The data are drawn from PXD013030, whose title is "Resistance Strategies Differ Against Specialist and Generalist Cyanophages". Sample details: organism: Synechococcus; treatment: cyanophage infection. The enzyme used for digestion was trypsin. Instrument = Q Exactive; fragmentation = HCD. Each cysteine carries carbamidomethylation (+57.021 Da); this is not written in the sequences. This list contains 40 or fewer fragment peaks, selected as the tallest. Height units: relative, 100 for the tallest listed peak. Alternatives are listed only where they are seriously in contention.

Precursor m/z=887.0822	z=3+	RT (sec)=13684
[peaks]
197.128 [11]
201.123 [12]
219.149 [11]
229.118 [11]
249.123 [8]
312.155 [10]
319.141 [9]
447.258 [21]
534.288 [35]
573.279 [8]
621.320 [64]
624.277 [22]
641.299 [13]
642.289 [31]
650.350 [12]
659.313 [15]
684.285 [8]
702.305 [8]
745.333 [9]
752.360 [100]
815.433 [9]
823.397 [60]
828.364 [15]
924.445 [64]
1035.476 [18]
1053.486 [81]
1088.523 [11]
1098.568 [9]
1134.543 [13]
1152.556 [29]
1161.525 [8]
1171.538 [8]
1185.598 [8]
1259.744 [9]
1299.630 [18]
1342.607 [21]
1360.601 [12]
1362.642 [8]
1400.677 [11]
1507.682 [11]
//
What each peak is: y5 447.258; y6 +S 534.288; y7 +S 621.320; y8 +M 752.360; y9 +A 823.397; y10 +T 924.445; y11 +E 1053.486; y12 +V 1152.556; y13 +F 1299.630; y14 +T 1400.677; b3 +GNF 319.141; b7 659.313; b14 1507.682; y11-H2O 1035.476; y12-H2O 1134.543; b7-H2O 641.299; b7-NH3 642.289; b8-NH3 828.364; b13-H2O 1342.607; VE-CO internal 201.123; VE internal 229.118; TF internal 249.123
Candidate peptides:
1. GNFGPSVWDEGLTFVETAMSSGGSVK | 90%
Precursor error: -0.9 ppm; Share of listed intensity explained: 78%; Bond coverage: 12 of 25; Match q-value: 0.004; Precursor neutral mass: 2658.225 Da